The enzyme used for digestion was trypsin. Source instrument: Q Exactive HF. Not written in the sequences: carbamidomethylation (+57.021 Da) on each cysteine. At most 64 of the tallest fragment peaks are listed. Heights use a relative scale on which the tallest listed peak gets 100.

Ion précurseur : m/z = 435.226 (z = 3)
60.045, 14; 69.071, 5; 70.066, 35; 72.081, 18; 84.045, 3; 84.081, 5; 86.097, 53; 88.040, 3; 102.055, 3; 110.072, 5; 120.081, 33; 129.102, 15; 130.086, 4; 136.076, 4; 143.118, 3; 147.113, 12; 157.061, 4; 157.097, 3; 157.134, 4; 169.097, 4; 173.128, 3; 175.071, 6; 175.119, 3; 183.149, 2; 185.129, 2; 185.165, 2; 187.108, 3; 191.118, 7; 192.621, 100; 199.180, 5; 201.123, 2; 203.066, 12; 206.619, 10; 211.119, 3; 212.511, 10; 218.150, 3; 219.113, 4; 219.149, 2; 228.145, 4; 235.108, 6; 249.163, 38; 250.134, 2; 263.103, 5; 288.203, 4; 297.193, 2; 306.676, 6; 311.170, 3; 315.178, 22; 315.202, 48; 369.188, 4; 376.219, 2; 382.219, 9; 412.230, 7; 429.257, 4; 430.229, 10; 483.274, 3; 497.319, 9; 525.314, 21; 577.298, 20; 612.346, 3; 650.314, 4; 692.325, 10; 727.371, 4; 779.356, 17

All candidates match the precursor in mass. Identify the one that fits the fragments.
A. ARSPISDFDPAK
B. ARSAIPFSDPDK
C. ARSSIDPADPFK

It's A: ARSPISDFDPAK. Matched b and y ions: 15 for A, 3 for B and 5 for C.

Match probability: 0.99
Fragment matches:
m/z 147.113: y1
m/z 218.150: y2
m/z 315.202: y3
m/z 430.229: y4
m/z 577.298: y5
m/z 692.325: y6
m/z 779.356: y7
m/z 228.145: b2
m/z 315.178: b3
m/z 412.230: b4
m/z 206.619: b4++
m/z 525.314: b5
m/z 612.346: b6
m/z 306.676: b6++
m/z 727.371: b7
m/z 129.102: y1-H2O
m/z 130.086: y1-NH3
m/z 201.123: y2-NH3
m/z 297.193: y3-H2O
m/z 211.119: b2-NH3
m/z 497.319: a5
m/z 169.097: int. PA
m/z 175.071: int. SD-CO
m/z 203.066: int. SD
m/z 235.108: int. DF-CO
m/z 263.103: int. DF
m/z 60.045: immonium S
m/z 70.066: immonium P
m/z 84.081: immonium K-NH3
m/z 86.097: immonium L/I
m/z 88.040: immonium D
m/z 120.081: immonium F